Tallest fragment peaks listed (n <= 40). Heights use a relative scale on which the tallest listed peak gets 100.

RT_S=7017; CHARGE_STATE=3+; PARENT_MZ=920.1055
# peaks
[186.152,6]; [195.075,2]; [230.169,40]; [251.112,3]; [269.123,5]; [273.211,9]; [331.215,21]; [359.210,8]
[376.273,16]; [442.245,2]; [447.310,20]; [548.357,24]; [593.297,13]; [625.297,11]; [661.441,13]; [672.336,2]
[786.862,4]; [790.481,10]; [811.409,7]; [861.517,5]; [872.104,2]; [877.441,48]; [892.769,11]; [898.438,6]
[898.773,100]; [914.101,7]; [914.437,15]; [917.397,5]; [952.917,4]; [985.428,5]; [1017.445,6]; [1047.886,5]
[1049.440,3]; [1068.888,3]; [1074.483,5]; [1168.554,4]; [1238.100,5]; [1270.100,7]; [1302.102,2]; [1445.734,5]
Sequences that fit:
- [TMT6plex]-EM[Oxidation]TERLEDEEEM[Oxidation]NAELTAK[TMT6plex] [90%]
Chemical formula: C107[13C]8H190N26[15N]2O45S2 | Mass error: -5.2 ppm | Share of listed intensity explained: 63% | Order not shown by the fragments: M2-D8, E9-N13
Fragment matches: cleaved tag 230.169, a_1 331.215, b_1 359.210, y_1 376.273, b_2-64 442.245, y_2 447.310, y_3 548.357, b_8(2+) 625.297, y_4 661.441, b_4-64 672.336, y_5 790.481, y_6 861.517, parent-64(3+) 898.773, parent-18(3+) 914.101, parent-17(3+) 914.437, b_15(2+) 1049.440

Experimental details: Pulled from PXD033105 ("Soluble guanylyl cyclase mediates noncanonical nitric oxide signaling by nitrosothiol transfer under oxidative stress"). Species listed for the study: Mus musculus and Rattus norvegicus. Proteins digested with trypsin, TMT 10-plex labelled, pooled, high-pH RP fractionated; biotinylated (formerly S-nitrosated) peptides enriched by avidin affinity; nano-LC C18 on Orbitrap, data-dependent CID MS/MS. Enzymatic digestion was performed using trypsin. Data were collected on Q Exactive HF.